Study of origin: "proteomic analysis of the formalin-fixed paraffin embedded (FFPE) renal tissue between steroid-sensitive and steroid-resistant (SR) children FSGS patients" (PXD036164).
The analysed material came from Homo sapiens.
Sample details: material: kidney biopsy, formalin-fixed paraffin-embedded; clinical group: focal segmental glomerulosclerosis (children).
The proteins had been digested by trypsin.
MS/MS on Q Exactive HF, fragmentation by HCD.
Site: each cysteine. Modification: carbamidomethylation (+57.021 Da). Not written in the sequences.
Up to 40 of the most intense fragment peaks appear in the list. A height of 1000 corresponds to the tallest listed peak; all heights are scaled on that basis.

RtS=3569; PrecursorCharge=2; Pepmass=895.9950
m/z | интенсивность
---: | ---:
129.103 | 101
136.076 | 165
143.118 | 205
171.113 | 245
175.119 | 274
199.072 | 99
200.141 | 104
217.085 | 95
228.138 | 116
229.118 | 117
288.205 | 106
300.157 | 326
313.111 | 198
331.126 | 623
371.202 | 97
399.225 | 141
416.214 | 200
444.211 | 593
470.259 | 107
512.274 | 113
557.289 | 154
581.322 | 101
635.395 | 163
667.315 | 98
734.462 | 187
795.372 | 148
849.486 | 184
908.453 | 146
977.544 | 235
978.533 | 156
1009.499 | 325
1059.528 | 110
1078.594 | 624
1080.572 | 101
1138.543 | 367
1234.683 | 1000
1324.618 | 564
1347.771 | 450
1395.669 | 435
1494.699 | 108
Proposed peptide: DTNLIK(fo)TQDVFTVIR
P(correct): 90%
Modifications: formylation on K6
Molecular formula: C79H131N21O26
Monoisotopic mass: 1789.9574 Da
Mass error: +10.1 ppm
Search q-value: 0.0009
From protein: Glutamyl aminopeptidase (ENPEP, Q07075)
Protein positions: 841-855
Precursor neutral mass: 1789.975 Da
Residues whose order the peaks leave open: D1-T2, F11-V13
Peak annotations: y1+ (175.119), b2-H2O+ (199.072), b2+ (217.085), y2+ (288.205), b3-H2O+ (313.111), b3+ (331.126), a4+ (416.214), b4+ (444.211), b5+ (557.289), y5+ (635.395), y6+ (734.462), y7+ (849.486), y8+ (977.544), y9+ (1078.594), y10+ (1234.683), y11+ (1347.771)